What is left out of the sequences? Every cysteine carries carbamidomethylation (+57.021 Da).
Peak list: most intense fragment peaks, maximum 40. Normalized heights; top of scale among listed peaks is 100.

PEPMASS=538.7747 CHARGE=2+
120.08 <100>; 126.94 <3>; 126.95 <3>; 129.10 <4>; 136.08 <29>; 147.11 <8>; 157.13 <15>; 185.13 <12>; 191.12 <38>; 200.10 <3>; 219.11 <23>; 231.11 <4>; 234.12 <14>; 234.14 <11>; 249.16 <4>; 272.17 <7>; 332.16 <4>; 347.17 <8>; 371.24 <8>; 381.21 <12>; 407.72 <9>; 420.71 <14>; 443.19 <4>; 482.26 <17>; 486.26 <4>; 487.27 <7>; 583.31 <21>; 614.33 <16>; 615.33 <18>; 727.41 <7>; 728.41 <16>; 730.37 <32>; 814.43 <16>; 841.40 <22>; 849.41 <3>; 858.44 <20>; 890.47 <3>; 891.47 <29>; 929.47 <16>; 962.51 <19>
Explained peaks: 147.11 -> y1, 234.14 -> y2, 381.21 -> y3, 482.26 -> y4, 583.31 -> y5, 730.37 -> y6, 858.44 -> y7, 929.47 -> y8, 219.11 -> b2, 347.17 -> b3, 129.10 -> y1-18, 841.40 -> y7-17, 420.71 -> y7-18^2, 191.12 -> a2, 200.10 -> internal AQ, 120.08 -> imm. F
Suggested sequence: FAQFTTFSK
Probability correct: 99%
Modifications: none | Precursor error: +0.9 ppm | Cleavages seen: 8 of 8 | Protein match: Putative T4-type lysozyme 1 (AWC38_SpisGene2664, A0A2B4SVD8) | Position in protein: 146-154 | Taxon: Stylophora pistillata | Order not shown by the fragments: none
Likely co-fragmented peptide: IAYLQDVPR [z=2] - 185.13 -> b2, 272.17 -> y2, 371.24 -> y3, 486.26 -> y4, 614.33 -> y5, 727.41 -> y6, 890.47 -> y7

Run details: Digested with trypsin. Note that fragmentation was by HCD.